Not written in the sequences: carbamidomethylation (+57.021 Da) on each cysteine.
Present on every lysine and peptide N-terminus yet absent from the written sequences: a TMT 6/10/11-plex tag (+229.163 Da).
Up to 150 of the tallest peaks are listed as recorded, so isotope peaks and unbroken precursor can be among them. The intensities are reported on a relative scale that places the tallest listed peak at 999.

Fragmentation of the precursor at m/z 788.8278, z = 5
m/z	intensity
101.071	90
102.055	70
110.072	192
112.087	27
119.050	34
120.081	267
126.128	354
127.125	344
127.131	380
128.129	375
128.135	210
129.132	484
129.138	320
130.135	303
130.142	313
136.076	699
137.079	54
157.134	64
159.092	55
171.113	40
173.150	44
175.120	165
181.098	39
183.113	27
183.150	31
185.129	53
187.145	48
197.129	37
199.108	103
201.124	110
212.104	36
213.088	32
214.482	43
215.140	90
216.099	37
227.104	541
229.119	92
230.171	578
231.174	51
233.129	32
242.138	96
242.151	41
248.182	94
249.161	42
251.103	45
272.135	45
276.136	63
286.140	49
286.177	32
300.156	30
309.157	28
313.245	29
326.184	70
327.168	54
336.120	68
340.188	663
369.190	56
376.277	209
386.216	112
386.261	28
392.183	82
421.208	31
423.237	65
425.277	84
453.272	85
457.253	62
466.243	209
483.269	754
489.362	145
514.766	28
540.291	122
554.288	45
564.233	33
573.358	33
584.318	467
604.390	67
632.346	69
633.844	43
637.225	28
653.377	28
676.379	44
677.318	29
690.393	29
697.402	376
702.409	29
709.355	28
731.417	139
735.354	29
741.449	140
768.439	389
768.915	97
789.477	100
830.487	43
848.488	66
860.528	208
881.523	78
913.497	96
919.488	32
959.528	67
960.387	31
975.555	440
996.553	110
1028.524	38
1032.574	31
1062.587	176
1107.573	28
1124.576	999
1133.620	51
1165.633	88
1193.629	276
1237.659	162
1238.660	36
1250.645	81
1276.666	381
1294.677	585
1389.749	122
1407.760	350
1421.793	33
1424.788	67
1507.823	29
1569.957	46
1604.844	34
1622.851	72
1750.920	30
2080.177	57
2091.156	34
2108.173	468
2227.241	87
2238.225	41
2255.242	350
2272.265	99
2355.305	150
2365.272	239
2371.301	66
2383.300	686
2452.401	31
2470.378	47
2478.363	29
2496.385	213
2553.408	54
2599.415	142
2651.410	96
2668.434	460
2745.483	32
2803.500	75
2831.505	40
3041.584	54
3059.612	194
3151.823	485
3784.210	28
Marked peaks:
y4: 483.269
Y immonium: 136.076
b15: 2383.300
b8: 1294.677
whole tag: 230.171
reporter ion: 129.132
b13: 2108.173
y5: 584.318
b18: 2668.434
b5: 975.555
y7: 768.439
b8-H2O: 1276.666
reporter ion: 127.131
y6: 697.402
reporter ion: 128.129
reporter ion: 126.128
b14: 2255.242
b9: 1407.760
reporter ion: 127.125
reporter ion: 129.138
reporter ion: 130.142
reporter ion: 130.135
b7: 1193.629
F immonium: 120.081
b15-H2O: 2365.272
b16: 2496.385
reporter ion: 128.135
y4-NH3: 466.243
b4: 860.528
b21: 3059.612
b6: 1062.587
y1: 175.120
a15: 2355.305
b9-H2O: 1389.749
y3: 386.216
y9: 996.553
internal-LD-CO: 201.124
internal-TP: 199.108
b18-NH3: 2651.410
y4^2+: 242.138
internal-LD: 229.119
Q immonium: 101.071
internal-TL: 215.140
a7: 1165.633
a14: 2227.241
internal-DYL: 392.183
y8: 881.523
a19: 2803.500
b11: 1622.851
internal-GDY: 336.120
internal-IA-CO: 157.134
internal-FQ: 276.136
a13: 2080.177
y3-NH3: 369.190
b21-H2O: 3041.584
Y immonium isotope: 137.079
b17: 2553.408
internal-IA: 185.129
whole tag isotope: 231.174
internal-IGD: 286.140
internal-TL-CO: 187.145
y2-NH3: 272.135
b14-NH3: 2238.225
internal-LQ: 242.151
b19: 2831.505
internal-IG: 171.113
internal-TP-H2O: 181.098
internal-QS: 216.099
internal-TL-H2O: 197.129
internal-PN: 212.104
b13-NH3: 2091.156
b11-H2O: 1604.844
internal-SQK: 573.358
internal-AIT: 286.177
b12: 1750.920
internal-DIA: 300.156
b16-H2O: 2478.363
internal-PPN: 309.157
R-NH3 immonium: 112.087
Candidates:
#1 KGTDDSMTLQSQKFQIGDYLDIAITPPNR, probability 0.99
PTMs: only the fixed ones | Monoisotopic mass: 3939.1020 Da | Precursor mass error: +0.1 ppm | Intensity explained: 69% | Bond coverage: 23 of 28 | Taxon: Homo sapiens | Neutral mass: 3939.103 Da

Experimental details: The sample was taken from Homo sapiens. Sample details: strain: iPSC line with NKX2-1 GFP and SFTPC tdTomato reporters; material: iPSC-derived alveolar epithelial type 2 cells; genotype: doxycycline-inducible KRAS G12D in AAVS1; extract: whole proteome; tmt mix: doxycycline vs vehicle. Enzyme: trypsin. Run on Q Exactive HF-X. Charge deconvolution was applied to those fragments whose charge was readable.